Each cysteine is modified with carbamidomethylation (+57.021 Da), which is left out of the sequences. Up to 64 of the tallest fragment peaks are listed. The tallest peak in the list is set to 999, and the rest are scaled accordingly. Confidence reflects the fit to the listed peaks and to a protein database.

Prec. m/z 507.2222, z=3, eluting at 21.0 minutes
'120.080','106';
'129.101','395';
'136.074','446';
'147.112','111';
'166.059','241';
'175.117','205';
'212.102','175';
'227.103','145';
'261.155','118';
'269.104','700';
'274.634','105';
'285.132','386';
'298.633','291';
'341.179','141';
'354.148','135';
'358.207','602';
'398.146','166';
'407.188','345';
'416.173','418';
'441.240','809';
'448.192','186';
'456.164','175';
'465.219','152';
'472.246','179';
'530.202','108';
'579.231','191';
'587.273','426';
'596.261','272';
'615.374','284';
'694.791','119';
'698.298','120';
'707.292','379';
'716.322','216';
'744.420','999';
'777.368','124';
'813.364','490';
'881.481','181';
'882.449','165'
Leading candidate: MFHYQPEDNPNK (prob. 90%)
Modifications: none
Formula: C67H94N18O21S
Explained intensity: 53%
Bonds covered: 9 of 11
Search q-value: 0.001
Observed mass: 1518.645 Da
Peptide ends: one end was not made by the enzyme
Matched peaks:
'120.080','106' = imm F;
'129.101','395' = y1-H2O+;
'136.074','446' = imm Y;
'147.112','111' = y1+;
'166.059','241' = n/a;
'175.117','205' = n/a;
'212.102','175' = internal NP;
'227.103','145' = internal PE;
'261.155','118' = y2+;
'269.104','700' = n/a;
'274.634','105' = n/a;
'285.132','386' = y5-H2O++;
'298.633','291' = n/a;
'341.179','141' = y3-NH3+;
'354.148','135' = b5++;
'358.207','602' = y3+;
'398.146','166' = n/a;
'407.188','345' = y7++;
'416.173','418' = b3+;
'441.240','809' = n/a;
'448.192','186' = internal FHY;
'456.164','175' = n/a;
'465.219','152' = n/a;
'472.246','179' = y4+;
'530.202','108' = n/a;
'579.231','191' = b4+;
'587.273','426' = y5+;
'596.261','272' = n/a;
'615.374','284' = n/a;
'694.791','119' = n/a;
'698.298','120' = y6-H2O+;
'707.292','379' = b5+;
'716.322','216' = y6+;
'744.420','999' = n/a;
'777.368','124' = n/a;
'813.364','490' = y7+;
'881.481','181' = n/a;
'882.449','165' = n/a

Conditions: Digest: trypsin. The mass spectrometer used was Orbitrap Exploris 480, with HCD as the fragmentation method.